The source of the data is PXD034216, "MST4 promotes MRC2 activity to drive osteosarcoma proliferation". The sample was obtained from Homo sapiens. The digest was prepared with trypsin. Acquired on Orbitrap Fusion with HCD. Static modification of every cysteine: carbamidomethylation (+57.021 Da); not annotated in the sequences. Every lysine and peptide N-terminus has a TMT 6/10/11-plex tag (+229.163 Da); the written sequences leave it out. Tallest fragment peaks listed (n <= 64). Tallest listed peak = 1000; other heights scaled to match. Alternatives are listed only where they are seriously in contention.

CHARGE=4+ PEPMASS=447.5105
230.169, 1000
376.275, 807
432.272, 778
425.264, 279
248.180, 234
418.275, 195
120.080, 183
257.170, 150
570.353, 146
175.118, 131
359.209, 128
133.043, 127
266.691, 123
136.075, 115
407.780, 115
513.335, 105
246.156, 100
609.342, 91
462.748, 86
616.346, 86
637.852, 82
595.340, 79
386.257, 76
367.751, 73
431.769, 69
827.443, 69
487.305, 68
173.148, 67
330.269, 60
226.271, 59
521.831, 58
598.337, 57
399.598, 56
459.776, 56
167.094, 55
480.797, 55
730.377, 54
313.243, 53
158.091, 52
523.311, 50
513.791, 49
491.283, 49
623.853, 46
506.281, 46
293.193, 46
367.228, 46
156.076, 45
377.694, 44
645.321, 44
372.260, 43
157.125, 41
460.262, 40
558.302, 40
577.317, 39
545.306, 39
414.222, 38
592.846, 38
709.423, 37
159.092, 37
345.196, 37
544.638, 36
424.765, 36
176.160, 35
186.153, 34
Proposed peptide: EFKPPCGHK [0.99]
Mods: only the fixed ones; Calculated monoisotopic mass: 1786.0168 Da; Mass error: -2.2 ppm; Share of listed intensity explained: 55%; Precursor neutral mass: 1786.013 Da
Matched peaks:
230.169, 1000 = tag ion
376.275, 807 = y1
432.272, 778 = b3 2+
425.264, 279 = none
248.180, 234 = none
418.275, 195 = none
120.080, 183 = imm(F)
257.170, 150 = y2 2+
570.353, 146 = y3
175.118, 131 = none
359.209, 128 = b1
133.043, 127 = imm(C(cam))
266.691, 123 = none
136.075, 115 = none
407.780, 115 = none
513.335, 105 = y2
246.156, 100 = none
609.342, 91 = b6 2+
462.748, 86 = y6 2+
616.346, 86 = none
637.852, 82 = b7 2+
595.340, 79 = none
386.257, 76 = none
367.751, 73 = none
431.769, 69 = none
827.443, 69 = y5
487.305, 68 = none
173.148, 67 = none
330.269, 60 = none
226.271, 59 = none
521.831, 58 = none
598.337, 57 = none
399.598, 56 = none
459.776, 56 = none
167.094, 55 = none
480.797, 55 = b4 2+
730.377, 54 = y4
313.243, 53 = none
158.091, 52 = none
523.311, 50 = none
513.791, 49 = none
491.283, 49 = none
623.853, 46 = none
506.281, 46 = b2
293.193, 46 = none
367.228, 46 = none
156.076, 45 = none
377.694, 44 = none
645.321, 44 = none
372.260, 43 = none
157.125, 41 = none
460.262, 40 = none
558.302, 40 = none
577.317, 39 = none
545.306, 39 = none
414.222, 38 = y5 2+
592.846, 38 = none
709.423, 37 = none
159.092, 37 = none
345.196, 37 = none
544.638, 36 = none
424.765, 36 = none
176.160, 35 = none
186.153, 34 = none